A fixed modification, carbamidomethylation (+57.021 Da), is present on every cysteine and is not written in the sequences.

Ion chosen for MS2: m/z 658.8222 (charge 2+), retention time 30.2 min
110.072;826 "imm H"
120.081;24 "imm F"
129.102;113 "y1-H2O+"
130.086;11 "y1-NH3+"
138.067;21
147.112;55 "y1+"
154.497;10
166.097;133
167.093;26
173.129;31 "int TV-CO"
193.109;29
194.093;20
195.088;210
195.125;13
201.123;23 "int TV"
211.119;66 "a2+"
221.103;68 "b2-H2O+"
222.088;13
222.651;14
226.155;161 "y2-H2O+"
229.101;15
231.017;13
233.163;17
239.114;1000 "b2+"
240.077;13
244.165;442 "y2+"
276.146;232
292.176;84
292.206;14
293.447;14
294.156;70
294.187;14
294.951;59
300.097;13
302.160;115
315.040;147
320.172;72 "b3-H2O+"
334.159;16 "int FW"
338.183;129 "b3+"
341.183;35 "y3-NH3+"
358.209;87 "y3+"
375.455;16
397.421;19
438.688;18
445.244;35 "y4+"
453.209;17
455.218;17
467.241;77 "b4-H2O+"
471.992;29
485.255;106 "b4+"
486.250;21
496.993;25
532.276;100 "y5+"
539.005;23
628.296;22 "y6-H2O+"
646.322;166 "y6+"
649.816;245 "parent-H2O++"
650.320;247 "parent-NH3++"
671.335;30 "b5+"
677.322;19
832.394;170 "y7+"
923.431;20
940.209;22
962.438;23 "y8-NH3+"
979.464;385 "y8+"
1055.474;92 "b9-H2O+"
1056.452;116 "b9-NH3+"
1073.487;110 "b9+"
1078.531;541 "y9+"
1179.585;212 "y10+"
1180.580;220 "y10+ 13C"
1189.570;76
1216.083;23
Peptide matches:
1. HTVFWNSSNPK	0.99
Modifications: none; Formula: C60H85N17O17; Monoisotopic mass: 1315.6309 Da; Mass error: -0.8 ppm; Bonds covered: 10 of 10; Source protein: Ephrin-A1 (EFNA1, P20827); Location: 21-31; Order taken from the database: none

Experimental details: organism=Homo sapiens. Proteolytic enzyme: trypsin. Tandem mass spectra were obtained by HCD.